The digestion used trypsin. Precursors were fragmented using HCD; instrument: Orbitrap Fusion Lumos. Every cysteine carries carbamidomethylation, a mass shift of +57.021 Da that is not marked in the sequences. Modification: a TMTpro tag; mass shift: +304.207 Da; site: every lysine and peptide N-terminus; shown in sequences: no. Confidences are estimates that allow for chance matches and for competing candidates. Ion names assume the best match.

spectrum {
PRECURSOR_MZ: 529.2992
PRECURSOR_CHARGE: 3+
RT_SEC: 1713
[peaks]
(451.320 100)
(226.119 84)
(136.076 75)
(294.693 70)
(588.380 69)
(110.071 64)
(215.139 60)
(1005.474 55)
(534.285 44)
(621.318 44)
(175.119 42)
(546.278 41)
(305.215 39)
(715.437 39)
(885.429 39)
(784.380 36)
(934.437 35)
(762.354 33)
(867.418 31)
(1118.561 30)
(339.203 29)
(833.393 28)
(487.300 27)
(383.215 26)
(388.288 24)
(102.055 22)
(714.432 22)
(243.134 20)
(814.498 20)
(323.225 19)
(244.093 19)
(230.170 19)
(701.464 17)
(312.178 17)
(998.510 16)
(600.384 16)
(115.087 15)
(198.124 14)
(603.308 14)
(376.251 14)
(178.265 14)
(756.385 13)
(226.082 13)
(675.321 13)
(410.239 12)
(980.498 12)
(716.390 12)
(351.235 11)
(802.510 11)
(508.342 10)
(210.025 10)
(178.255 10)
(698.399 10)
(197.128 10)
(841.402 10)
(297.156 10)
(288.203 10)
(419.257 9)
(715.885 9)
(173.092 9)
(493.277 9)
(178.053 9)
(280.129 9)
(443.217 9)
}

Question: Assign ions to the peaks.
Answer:
ion	m/z
y1	451.320
y2	588.380
y2^2	294.693
y3	701.464
y3^2	351.235
y4	802.510
b1	419.257
b2	534.285
b3	621.318
b4	784.380
b5	885.429
b6	998.510
b3-18	603.308
b5-18	867.418
b6-18	980.498
a4	756.385
internal TL-18	197.128
internal TL	215.139
imm. H	110.071
imm. Y	136.076
whole tag	305.215

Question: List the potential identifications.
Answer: NDSYTLHK (0.99)

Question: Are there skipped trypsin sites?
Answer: Missed sites: 0.